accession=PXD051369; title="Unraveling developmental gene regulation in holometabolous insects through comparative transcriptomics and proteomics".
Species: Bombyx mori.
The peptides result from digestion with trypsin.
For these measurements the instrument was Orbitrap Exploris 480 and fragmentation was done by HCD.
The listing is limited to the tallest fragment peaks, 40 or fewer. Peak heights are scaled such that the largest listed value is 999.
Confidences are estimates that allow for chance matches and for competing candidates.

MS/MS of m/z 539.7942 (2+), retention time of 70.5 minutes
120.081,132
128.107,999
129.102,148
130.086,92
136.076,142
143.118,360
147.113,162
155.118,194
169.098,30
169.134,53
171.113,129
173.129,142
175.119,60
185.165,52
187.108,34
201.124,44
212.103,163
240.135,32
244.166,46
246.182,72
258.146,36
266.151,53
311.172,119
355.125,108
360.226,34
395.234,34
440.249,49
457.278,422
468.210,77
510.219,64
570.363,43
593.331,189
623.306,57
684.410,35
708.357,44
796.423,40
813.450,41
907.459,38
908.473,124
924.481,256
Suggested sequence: AVSLDPTFTK (confidence 99%)
PTMs: none
Calculated monoisotopic mass: 1077.5706 Da
Mass error: +3.0 ppm
Share of listed intensity explained: 30%
Bond coverage: 6 of 9
Explained peaks: a2 = 143.118; y5 = 593.331; y1 = 147.113; y1-18 = 129.102; imm. F = 120.081; b2 = 171.113; y8 = 908.473; y1-17 = 130.086; y6 = 708.357; b3 = 258.146; y3 = 395.234; b3-18 = 240.135